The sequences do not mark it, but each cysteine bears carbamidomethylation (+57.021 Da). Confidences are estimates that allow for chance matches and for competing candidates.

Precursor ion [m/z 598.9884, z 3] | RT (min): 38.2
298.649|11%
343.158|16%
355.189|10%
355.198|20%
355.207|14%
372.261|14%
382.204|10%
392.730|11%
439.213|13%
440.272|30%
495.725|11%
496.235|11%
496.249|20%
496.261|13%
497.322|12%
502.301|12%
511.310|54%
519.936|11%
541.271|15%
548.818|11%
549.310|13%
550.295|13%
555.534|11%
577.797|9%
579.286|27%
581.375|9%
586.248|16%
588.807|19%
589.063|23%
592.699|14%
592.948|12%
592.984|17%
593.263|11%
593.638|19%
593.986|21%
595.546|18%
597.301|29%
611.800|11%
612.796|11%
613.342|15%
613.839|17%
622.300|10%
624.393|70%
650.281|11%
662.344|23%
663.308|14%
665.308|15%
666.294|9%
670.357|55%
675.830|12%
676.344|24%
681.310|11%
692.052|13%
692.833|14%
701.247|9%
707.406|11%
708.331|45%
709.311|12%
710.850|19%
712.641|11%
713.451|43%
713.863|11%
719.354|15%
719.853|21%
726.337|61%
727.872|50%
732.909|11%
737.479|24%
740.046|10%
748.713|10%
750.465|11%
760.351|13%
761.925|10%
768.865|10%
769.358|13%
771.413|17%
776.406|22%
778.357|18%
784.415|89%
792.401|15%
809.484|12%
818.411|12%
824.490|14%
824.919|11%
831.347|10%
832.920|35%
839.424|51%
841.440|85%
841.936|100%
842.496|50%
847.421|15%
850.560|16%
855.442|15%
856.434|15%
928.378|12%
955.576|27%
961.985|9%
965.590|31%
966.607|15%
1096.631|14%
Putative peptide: INLDNEMDLILAHKR
Confidence: 99%
Chemical formula: C77H131N23O24S
Calculated mass: 1793.9458 Da
Explained intensity: 38%
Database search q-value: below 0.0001
Precursor neutral mass: 1793.943 Da
Peaks accounted for:
- 440.272: y3+
- 511.310: y4+
- 624.393: y5+
- 737.479: y6+
- 850.560: y7+
- 965.590: y8+
- 1096.631: y9+
- 548.818: y9++
- 613.342: y10++
- 670.357: y11++
- 727.872: y12++
- 784.415: y13++
- 841.440: y14++
- 719.354: y12-NH3++
- 832.920: y14-NH3++
- 439.213: b4-NH3+
- 928.378: b8-NH3+
- 592.984: precursor-H2O+++
- 343.158: int(NLD)
- 613.839: y10++ isotope
- 719.853: y12-NH3++ isotope
- 841.936: y14++ isotope

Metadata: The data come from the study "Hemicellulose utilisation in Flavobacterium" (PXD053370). The sample derives from Flavobacterium sp. F52. Digestion: trypsin. Tandem mass spectra were obtained on Orbitrap Fusion.